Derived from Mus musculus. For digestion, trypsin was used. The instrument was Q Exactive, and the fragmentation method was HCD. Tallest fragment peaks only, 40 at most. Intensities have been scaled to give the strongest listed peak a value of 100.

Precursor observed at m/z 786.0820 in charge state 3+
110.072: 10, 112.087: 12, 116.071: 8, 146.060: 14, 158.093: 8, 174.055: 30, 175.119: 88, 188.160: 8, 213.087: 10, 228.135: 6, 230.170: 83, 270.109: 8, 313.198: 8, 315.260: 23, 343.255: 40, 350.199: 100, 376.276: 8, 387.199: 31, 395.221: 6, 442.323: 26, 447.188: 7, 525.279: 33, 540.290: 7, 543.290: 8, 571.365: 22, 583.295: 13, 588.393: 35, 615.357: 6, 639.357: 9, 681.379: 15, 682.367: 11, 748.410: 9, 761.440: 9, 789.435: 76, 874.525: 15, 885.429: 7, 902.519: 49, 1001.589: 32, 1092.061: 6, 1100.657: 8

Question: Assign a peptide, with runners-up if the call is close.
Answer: {"[+229.1629]-LVEW[+31.9898]IVVQC[+57.0215]GPDVGRPDR": 0.90}

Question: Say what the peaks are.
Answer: {"Imm-R-NH3": 112.087, "y1-NH3": 158.093, "y1": 175.119, "int PD": 213.087, "int VQ": 228.135, "cleaved tag": 230.170, "int GPD": 270.109, "int VGR": 313.198, "a1": 315.260, "b1": 343.255, "y6++": 350.199, "y3": 387.199, "b2": 442.323, "int VEW[+31.9898]": 447.188, "int PDVGR": 525.279, "b3": 571.365, "y5-NH3": 583.295, "y6-H2O": 681.379, "y6-NH3": 682.367, "a4": 761.440, "b4": 789.435, "a5": 874.525, "b5": 902.519, "b6": 1001.589, "b7": 1100.657}

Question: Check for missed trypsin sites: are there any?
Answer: None were missed.

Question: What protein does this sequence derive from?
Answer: Transgelin (Tagln, P37804), residues 30 to 47.